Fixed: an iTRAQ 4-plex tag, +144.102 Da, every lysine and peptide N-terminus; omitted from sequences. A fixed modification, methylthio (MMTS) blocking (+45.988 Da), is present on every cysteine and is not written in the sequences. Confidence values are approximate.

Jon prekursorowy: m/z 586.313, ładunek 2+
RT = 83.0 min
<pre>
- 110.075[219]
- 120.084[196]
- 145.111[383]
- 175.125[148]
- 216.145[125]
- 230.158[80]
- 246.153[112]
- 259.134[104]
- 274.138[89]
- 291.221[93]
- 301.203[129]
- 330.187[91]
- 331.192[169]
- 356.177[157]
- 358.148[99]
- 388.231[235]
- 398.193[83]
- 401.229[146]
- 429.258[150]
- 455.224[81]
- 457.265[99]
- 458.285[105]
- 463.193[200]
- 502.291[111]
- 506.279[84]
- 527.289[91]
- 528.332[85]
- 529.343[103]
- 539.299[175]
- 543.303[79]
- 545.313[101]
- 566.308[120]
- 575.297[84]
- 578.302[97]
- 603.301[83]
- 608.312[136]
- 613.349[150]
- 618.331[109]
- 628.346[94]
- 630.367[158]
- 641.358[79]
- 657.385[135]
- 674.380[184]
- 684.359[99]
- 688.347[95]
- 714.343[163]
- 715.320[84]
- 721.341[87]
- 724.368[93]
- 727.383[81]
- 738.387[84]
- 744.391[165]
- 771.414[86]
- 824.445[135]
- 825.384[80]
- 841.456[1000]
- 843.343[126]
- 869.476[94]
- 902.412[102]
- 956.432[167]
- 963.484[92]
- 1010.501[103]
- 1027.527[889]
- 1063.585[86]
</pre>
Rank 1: WPNPLGSTR - strong, 90%
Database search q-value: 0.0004
Matched peaks:
630.367  y6
744.391  y7
841.456  y8
331.192  b1
727.383  y7-17
145.111  intact tag

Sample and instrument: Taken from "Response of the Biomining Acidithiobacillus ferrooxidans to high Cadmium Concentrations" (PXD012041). Organism(s): Acidithiobacillus ferrooxidans ATCC 53993. Sample details: strain: ATCC 53993; material: cells; itraq mix: control (114), adapted to 100 mM CdSO4 (115), 60 min shock in 75 mM CdSO4 (116). The proteins were cleaved with trypsin. The mass spectrometer was TripleTOF 5600.